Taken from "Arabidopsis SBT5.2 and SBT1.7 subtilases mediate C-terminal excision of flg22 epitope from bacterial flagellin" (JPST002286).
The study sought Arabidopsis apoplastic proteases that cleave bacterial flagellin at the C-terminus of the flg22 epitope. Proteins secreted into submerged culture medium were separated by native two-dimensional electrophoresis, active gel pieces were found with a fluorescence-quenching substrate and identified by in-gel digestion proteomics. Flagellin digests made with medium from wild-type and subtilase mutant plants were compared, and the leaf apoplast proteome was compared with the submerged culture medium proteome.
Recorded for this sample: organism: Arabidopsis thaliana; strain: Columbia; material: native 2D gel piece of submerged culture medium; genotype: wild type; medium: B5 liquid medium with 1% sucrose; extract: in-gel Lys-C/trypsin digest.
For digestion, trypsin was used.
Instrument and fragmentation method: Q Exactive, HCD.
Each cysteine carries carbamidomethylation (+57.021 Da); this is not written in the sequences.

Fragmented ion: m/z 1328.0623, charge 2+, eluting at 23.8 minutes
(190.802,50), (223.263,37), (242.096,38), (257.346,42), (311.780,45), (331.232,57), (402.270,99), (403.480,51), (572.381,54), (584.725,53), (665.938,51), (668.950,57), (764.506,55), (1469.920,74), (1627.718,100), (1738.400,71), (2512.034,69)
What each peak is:
| m/z | ion |
|---|---|
| 331.232 | y3 +IAK |
| 402.270 | y4 +A |
| 572.381 | y6 +AV |
| 1627.718 | y16 |
Proposed sequence: TSYASGCSDVSCDSDTGFGEAVAIAK (0.60)